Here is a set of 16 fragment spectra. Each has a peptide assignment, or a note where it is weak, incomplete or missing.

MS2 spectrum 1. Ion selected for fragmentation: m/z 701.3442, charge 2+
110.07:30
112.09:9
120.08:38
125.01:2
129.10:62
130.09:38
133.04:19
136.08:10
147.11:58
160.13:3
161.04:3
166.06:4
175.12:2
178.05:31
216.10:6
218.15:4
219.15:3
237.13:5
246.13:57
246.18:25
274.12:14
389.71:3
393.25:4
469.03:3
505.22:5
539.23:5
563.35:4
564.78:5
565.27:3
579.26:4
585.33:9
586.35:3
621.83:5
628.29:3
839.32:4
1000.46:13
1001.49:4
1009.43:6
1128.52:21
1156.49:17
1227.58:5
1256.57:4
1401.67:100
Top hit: C[+57.0215]LKDGAGDVAFVK + a sodium ion in place of a proton (+21.982 Da) (site open) (prob. 90%)
Labelled peaks: 147.11 is y1+, 246.18 is y2+, 393.25 is y3+, 563.35 is y5+, 1000.46 is y10+, 564.78 is y11++, 274.12 is b2+, 539.23 is b4+, 839.32 is b8+, 1009.43 is b10+, 505.22 is b10++, 1156.49 is b11+, 628.29 is b12++, 129.10 is y1-H2O+, 130.09 is y1-NH3+, 133.04 is a1+, 246.13 is a2+, 1401.67 is prec+, 120.08 is imm. F

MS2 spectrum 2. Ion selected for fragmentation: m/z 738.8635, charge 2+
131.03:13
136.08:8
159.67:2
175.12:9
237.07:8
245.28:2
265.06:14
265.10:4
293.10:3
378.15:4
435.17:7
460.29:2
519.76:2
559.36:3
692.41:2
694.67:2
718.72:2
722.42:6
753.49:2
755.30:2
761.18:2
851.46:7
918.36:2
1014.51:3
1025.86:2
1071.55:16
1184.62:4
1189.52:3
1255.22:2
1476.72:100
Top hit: not identified

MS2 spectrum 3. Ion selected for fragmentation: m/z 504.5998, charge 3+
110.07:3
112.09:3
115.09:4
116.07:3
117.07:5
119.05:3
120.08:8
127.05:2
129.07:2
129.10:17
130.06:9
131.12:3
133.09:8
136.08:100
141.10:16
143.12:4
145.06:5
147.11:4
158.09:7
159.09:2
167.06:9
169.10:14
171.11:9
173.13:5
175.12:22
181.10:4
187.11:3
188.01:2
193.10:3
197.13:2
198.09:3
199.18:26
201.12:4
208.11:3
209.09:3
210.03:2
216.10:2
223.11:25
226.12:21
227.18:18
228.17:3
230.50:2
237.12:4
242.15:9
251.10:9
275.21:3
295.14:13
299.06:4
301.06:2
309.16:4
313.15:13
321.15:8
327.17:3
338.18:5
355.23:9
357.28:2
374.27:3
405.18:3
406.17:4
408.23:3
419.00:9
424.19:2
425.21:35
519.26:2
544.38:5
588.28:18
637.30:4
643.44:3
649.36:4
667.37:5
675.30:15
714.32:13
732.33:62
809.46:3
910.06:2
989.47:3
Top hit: LLQPAGSLGSYSYR (prob. 99%)
Labelled peaks: 175.12 is y1+, 338.18 is y2+, 425.21 is y3+, 588.28 is y4+, 675.30 is y5+, 732.33 is y6+, 989.47 is y9+, 227.18 is b2+, 355.23 is b3+, 667.37 is b7+, 158.09 is y1-NH3+, 321.15 is y2-NH3+, 714.32 is y6-H2O+, 649.36 is b7-H2O+, 199.18 is a2+, 117.07 is int GS-CO, 127.05 is int GS-H2O, 129.07 is int AG, 141.10 is int PA-CO, 143.12 is int LG-CO, 145.06 is int GS, 169.10 is int PA, 171.11 is int LG, 173.13 is int SL-CO, 198.09 is int AGS-H2O, 201.12 is int SL, 216.10 is int AGS, 223.11 is int SY-CO, 226.12 is int QP, 242.15 is int LQ, 251.10 is int SY, 313.15 is int PAGS, 112.09 is imm. R-NH3, 136.08 is imm. Y

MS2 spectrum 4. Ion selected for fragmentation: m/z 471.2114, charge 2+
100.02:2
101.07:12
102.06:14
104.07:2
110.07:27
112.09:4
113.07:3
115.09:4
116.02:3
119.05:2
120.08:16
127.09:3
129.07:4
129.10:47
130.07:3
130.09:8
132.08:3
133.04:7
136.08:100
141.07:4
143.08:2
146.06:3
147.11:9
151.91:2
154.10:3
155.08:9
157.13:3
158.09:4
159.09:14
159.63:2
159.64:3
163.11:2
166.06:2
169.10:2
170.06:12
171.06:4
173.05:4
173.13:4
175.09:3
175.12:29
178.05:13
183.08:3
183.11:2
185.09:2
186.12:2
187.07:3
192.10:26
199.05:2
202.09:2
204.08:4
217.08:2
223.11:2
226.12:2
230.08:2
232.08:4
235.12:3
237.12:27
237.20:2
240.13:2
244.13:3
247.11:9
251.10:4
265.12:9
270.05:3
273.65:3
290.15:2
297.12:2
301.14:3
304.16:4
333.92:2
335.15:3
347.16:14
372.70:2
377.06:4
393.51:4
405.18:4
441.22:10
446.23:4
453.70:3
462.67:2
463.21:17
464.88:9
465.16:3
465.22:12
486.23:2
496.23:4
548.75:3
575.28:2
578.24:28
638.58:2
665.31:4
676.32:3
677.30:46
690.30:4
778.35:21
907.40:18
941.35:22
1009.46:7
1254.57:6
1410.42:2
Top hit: YTVN[+0.9840]QC[+57.0215]R (prob. 99%)
Labelled peaks: 175.12 is y1+, 335.15 is y2+, 463.21 is y3+, 578.24 is y4+, 677.30 is y5+, 778.35 is y6+, 265.12 is b2+, 158.09 is y1-NH3+, 247.11 is b2-H2O+, 237.12 is a2+, 101.07 is imm. Q, 112.09 is imm. R-NH3, 133.04 is imm. C(cam), 136.08 is imm. Y

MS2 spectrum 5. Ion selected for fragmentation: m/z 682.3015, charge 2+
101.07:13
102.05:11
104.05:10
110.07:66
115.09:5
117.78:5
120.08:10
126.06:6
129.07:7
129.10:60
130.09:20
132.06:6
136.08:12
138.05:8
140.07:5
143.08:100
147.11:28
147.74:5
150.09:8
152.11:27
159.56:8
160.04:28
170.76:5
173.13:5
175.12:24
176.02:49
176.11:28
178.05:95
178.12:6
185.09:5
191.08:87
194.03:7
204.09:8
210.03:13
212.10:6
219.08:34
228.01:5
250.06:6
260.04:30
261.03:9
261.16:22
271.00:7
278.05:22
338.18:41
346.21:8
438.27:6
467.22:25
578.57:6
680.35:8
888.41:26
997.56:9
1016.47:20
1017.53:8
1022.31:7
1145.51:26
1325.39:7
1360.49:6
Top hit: SMEQN[-17.0265]GPGLEYR (prob. 65%)
Labelled peaks: 175.12 is y1+, 338.18 is y2+, 467.22 is y3+, 888.41 is y8+, 1016.47 is y9+, 1145.51 is y10+, 219.08 is b2+, 191.08 is a2+, 212.10 is int GPG, 101.07 is imm. Q, 102.05 is imm. E, 104.05 is imm. M, 136.08 is imm. Y

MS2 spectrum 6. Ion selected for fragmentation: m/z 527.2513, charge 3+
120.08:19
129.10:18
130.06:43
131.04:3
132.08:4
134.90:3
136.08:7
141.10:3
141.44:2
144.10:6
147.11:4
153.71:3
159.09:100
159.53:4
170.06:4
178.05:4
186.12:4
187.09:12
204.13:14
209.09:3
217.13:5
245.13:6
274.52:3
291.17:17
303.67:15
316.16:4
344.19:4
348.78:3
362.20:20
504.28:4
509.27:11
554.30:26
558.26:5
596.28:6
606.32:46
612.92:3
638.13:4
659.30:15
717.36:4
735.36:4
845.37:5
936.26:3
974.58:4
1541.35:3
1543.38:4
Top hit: [+57.0215]-KAADDTWEPFASGK (prob. 35%); alternatively KAAD[+57.0215]DTWEPFASGK (prob. 15%); alternatively KAADD[+57.0215]TWEPFASGK (prob. 15%); alternatively K[+57.0215]AADDTWEPFASGK (prob. 10%)
Same sequence; the site is what is uncertain.
Labelled peaks (top candidate): 147.11 is y1+, 204.13 is y2+, 291.17 is y3+, 362.20 is y4+, 509.27 is y5+, 606.32 is y6+, 303.67 is y6++, 735.36 is y7+, 186.12 is b1+, 659.30 is b6+, 129.10 is y1-H2O+, 344.19 is y4-H2O+, 717.36 is y7-H2O+, 120.08 is b2-H2O++, 217.13 is int PF-CO, 245.13 is int PF, 316.16 is int PFA, 159.09 is imm. W

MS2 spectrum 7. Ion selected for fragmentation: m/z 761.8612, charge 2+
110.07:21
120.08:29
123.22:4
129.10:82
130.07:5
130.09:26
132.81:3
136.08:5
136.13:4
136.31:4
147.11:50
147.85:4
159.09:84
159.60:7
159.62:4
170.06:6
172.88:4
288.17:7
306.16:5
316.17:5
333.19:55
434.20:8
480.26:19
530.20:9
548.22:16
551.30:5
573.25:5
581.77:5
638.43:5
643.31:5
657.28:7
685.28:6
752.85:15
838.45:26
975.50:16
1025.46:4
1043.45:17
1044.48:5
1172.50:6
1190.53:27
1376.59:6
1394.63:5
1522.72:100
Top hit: C[+39.9949]FKEHSSLAFWK (prob. 70%)
Labelled peaks: 147.11 is y1+, 333.19 is y2+, 480.26 is y3+, 551.30 is y4+, 838.45 is y7+, 975.50 is y8+, 548.22 is b4+, 685.28 is b5+, 1043.45 is b9+, 1190.53 is b10+, 1376.59 is b11+, 129.10 is y1-H2O+, 130.09 is y1-NH3+, 316.17 is y2-NH3+, 530.20 is b4-H2O+, 1025.46 is b9-H2O+, 1172.50 is b10-H2O+, 657.28 is a5+, 752.85 is prec-H2O++, 1522.72 is prec+, 110.07 is imm. H, 120.08 is imm. F, 159.09 is imm. W

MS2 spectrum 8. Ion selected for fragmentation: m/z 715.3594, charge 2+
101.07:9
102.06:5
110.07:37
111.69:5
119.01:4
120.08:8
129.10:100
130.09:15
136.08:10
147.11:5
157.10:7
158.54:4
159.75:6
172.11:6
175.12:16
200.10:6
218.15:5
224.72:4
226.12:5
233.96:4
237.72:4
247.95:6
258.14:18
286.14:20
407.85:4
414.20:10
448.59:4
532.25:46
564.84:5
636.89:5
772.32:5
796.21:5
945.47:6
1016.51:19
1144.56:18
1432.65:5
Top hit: [+57.0215]-VEQATQAIPMER (prob. 70%); alternatively VE[+57.0215]QATQAIPMER (prob. 15%)
Same sequence; the site is what is uncertain.
Labelled peaks (top candidate): 175.12 is y1+, 532.25 is y4+, 945.47 is y8+, 1016.51 is y9+, 1144.56 is y10+, 157.10 is b1+, 286.14 is b2+, 414.20 is b3+, 129.10 is a1+, 258.14 is a2+, 172.11 is int QA-CO, 200.10 is int QA, 101.07 is imm. Q, 102.06 is imm. E

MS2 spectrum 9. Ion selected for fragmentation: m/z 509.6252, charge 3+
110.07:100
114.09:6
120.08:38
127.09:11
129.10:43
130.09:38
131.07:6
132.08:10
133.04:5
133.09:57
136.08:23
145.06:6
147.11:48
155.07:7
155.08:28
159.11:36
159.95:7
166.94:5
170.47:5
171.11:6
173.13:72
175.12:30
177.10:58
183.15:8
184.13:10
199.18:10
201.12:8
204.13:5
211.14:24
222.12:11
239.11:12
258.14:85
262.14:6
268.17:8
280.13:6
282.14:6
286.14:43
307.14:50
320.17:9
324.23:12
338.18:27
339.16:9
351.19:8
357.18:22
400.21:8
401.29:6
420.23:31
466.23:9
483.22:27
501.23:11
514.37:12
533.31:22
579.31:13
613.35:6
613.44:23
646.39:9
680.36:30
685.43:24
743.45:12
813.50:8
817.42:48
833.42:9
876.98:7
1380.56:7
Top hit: [+57.0215]-DIASGLIGPLIIC[+57.0215]K (prob. 65%); alternatively D[+57.0215]IASGLIGPLIIC[+57.0215]K (prob. 10%)
Same sequence; the site is what is uncertain.
Labelled peaks (top candidate): 147.11 is y1+, 307.14 is y2+, 420.23 is y3+, 533.31 is y4+, 646.39 is y5+, 743.45 is y6+, 286.14 is b2+, 357.18 is b3+, 501.23 is b5+, 129.10 is y1-H2O+, 130.09 is y1-NH3+, 339.16 is b3-H2O+, 483.22 is b5-H2O+, 145.06 is a1+, 258.14 is a2+, 268.17 is int IGP, 324.23 is int PLI, 133.04 is imm. C(cam)

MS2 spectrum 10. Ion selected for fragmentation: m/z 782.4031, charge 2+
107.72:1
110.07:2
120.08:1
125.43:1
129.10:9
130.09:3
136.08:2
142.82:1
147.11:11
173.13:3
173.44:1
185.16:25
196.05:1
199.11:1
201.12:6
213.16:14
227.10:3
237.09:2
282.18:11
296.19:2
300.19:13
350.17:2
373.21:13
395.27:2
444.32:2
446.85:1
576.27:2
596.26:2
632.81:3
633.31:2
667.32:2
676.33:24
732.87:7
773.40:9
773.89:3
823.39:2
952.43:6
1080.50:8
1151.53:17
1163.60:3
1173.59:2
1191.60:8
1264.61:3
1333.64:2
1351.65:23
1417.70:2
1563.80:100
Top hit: no reliable match

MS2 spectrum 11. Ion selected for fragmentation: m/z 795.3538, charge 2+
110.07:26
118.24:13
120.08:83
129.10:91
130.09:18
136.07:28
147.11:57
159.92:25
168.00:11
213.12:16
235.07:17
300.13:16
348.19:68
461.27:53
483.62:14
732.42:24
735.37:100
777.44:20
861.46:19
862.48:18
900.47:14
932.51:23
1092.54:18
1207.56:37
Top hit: FSM[+15.9949]DC[+57.0215]AETAVLSNK isolated at M+1 (prob. 99%)
Labelled peaks: 147.11 is y1+, 348.19 is y3+, 461.27 is y4+, 732.42 is y7+, 861.46 is y8+, 932.51 is y9+, 1092.54 is y10+, 1207.56 is y11+, 129.10 is y1-H2O+, 130.09 is y1-NH3+, 235.07 is int SM[+15.9949], 120.08 is imm. F

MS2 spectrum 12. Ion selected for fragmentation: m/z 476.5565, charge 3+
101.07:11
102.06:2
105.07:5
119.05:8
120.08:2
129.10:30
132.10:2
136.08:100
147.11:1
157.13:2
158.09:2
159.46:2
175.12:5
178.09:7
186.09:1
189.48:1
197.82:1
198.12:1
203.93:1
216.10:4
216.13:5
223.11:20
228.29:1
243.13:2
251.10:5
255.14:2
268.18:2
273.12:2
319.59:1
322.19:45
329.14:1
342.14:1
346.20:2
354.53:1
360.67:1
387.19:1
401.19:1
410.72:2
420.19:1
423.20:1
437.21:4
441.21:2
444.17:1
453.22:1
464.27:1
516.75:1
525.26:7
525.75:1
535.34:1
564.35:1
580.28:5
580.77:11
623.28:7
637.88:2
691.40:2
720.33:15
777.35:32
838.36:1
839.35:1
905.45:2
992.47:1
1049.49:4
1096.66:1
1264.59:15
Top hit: YSQGSKGPGEDFR (prob. 99%)
Labelled peaks: 175.12 is y1+, 322.19 is y2+, 437.21 is y3+, 623.28 is y5+, 720.33 is y6+, 360.67 is y6++, 777.35 is y7+, 905.45 is y8+, 453.22 is y8++, 992.47 is y9+, 1049.49 is y10+, 525.26 is y10++, 1264.59 is y12+, 251.10 is b2+, 158.09 is y1-NH3+, 420.19 is y3-NH3+, 580.28 is y11-H2O++, 580.77 is y11-NH3++, 223.11 is a2+, 186.09 is int QG, 198.12 is int SK-H2O, 216.10 is int SQ, 216.13 is int SK, 273.12 is int SQG, 101.07 is imm. Q, 102.06 is imm. E, 120.08 is imm. F, 136.08 is imm. Y

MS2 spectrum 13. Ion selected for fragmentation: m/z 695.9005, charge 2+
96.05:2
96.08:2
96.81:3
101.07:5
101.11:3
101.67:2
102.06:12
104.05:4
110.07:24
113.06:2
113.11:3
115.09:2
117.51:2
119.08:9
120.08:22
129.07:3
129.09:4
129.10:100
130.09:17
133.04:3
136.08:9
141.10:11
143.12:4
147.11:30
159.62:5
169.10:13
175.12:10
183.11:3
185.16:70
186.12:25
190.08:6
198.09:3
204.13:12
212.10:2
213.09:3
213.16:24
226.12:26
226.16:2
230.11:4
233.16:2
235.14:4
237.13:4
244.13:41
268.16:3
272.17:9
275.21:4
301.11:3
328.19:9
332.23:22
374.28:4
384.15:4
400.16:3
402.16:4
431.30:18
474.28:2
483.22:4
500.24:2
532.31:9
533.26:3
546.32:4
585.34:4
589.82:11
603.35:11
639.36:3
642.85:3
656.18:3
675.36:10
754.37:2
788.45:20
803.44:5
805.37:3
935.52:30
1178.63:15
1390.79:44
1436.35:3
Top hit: LVDKFLEDVK[+57.0215]K (prob. 55%); alternatively LVDKFLED[+57.0215]VKK (prob. 15%)
Same sequence; the site is what is uncertain.
Labelled peaks (top candidate): 147.11 is y1+, 332.23 is y2+, 431.30 is y3+, 546.32 is y4+, 675.36 is y5+, 788.45 is y6+, 935.52 is y7+, 532.31 is y8++, 1178.63 is y9+, 589.82 is y9++, 639.36 is y10++, 213.16 is b2+, 328.19 is b3+, 603.35 is b5+, 129.10 is y1-H2O+, 130.09 is y1-NH3+, 585.34 is b5-H2O+, 185.16 is a2+, 1390.79 is prec+, 244.13 is int DK, 101.11 is imm. K, 102.06 is imm. E, 120.08 is imm. F

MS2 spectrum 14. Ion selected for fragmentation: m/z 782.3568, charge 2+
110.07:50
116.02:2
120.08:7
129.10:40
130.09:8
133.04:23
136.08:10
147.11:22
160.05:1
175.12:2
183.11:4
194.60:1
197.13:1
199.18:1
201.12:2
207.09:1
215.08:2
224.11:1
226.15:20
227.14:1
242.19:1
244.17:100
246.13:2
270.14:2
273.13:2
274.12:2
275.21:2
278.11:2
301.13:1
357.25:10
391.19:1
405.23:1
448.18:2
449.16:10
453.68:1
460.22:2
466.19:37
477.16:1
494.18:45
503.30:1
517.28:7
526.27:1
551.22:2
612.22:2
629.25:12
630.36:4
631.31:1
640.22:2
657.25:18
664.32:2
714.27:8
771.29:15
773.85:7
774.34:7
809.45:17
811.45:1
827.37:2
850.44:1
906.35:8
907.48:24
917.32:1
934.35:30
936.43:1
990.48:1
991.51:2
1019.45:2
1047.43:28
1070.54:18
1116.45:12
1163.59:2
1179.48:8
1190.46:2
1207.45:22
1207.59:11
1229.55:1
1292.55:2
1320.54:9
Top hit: C[+57.0215]VN[-17.0265]HYGGYLC[+57.0215]LPK (prob. 75%)
Labelled peaks: 147.11 is y1+, 244.17 is y2+, 357.25 is y3+, 517.28 is y4+, 630.36 is y5+, 850.44 is y7+, 907.48 is y8+, 1070.54 is y9+, 1207.59 is y10+, 494.18 is b4+, 657.25 is b5+, 714.27 is b6+, 771.29 is b7+, 934.35 is b8+, 1047.43 is b9+, 1207.45 is b10+, 1320.54 is b11+, 129.10 is y1-H2O+, 130.09 is y1-NH3+, 226.15 is y2-H2O+, 227.14 is y2-NH3+, 477.16 is b4-NH3+, 640.22 is b5-NH3+, 917.32 is b8-NH3+, 133.04 is a1+, 466.19 is a4+, 629.25 is a5+, 906.35 is a8+, 1292.55 is a11+, 773.85 is prec-NH3++, 246.13 is int LC[+57.0215]-CO, 273.13 is int HY-CO, 274.12 is int LC[+57.0215], 278.11 is int YGG, 301.13 is int HY, 110.07 is imm. H, 136.08 is imm. Y

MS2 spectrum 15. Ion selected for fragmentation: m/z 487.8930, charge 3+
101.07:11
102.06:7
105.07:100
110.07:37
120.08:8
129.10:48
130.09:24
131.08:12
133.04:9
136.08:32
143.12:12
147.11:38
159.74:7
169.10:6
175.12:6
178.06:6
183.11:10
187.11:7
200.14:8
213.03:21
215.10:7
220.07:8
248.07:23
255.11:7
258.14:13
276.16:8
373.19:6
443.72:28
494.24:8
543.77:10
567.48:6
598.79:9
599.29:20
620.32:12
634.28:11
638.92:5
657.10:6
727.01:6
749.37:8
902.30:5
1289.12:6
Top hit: SC[+57.0215]QVTHEGSTVEK (prob. 99%)
Labelled peaks: 147.11 is y1+, 276.16 is y2+, 620.32 is y6+, 749.37 is y7+, 443.72 is y8++, 494.24 is y9++, 543.77 is y10++, 248.07 is b2+, 129.10 is y1-H2O+, 130.09 is y1-NH3+, 258.14 is y2-H2O+, 598.79 is y11-H2O++, 599.29 is y11-NH3++, 220.07 is a2+, 101.07 is imm. Q, 102.06 is imm. E, 110.07 is imm. H, 133.04 is imm. C(cam)

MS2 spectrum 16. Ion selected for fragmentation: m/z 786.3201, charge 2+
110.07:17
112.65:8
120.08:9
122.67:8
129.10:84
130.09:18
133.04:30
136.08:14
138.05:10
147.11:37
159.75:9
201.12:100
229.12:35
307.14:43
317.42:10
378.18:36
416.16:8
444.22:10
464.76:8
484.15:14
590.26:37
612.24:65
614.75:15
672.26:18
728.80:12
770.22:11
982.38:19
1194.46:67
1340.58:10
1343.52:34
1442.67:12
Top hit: DIDEC[+57.0215]DIVPDAC[+57.0215]K with a sodium ion in place of a proton (+21.982 Da) (unlocalised) (prob. 90%)
Labelled peaks: 147.11 is y1+, 307.14 is y2+, 378.18 is y3+, 590.26 is y5+, 1343.52 is y11+, 672.26 is y11++, 728.80 is y12++, 229.12 is b2+, 770.22 is b6+, 982.38 is b8+, 1194.46 is b10+, 129.10 is y1-H2O+, 130.09 is y1-NH3+, 201.12 is a2+, 133.04 is imm. C(cam)

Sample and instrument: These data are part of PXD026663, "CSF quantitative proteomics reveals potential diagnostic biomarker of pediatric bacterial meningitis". Source organism: Homo sapiens. Digestion enzyme: trypsin. For these measurements the instrument was Q Exactive. Charge deconvolution was applied to those fragments whose charge was readable.